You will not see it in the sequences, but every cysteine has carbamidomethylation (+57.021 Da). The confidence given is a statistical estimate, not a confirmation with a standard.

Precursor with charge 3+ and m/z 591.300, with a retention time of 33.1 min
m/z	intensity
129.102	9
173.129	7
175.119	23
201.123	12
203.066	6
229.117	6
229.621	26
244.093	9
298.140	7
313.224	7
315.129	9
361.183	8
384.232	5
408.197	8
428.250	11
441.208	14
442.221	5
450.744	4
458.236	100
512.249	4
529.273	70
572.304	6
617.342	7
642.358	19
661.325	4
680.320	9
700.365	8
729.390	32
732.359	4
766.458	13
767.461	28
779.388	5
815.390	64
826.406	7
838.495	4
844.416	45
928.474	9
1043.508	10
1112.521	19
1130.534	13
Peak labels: 173.129 internal SL-CO; 175.119 y1; 201.123 internal SL; 203.066 internal DS; 229.117 internal LD; 229.621 y4²⁺; 244.093 internal QD; 313.224 b3; 361.183 y3; 408.197 b8²⁺; 428.250 b4; 441.208 y4-NH3; 458.236 y4; 512.249 y5-NH3; 529.273 y5; 572.304 b6; 642.358 y6; 700.365 b7; 729.390 y7; 815.390 b8; 826.406 y8-H2O; 844.416 y8; 928.474 b9; 1043.508 b10; 1112.521 b11-H2O; 1130.534 b11
Best match: KALDGSQDIDSLAPGER
Chance of being right: 0.99
PTMs: none
Theoretical neutral mass: 1770.8748 Da
Cleavages seen: 12 of 16
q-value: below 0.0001
Protein match: Halogenase (FRAAL4634, Q0RGW0)
Location: 443-459
Order not fixed by the main ion series: K1-L3, G5-S6, G15-E16

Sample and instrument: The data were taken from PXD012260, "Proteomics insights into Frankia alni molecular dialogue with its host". Sample from Frankia alni ACN14a. The sample: strain: ACN14a. enzyme=trypsin. The mass spectrometer was Q Exactive.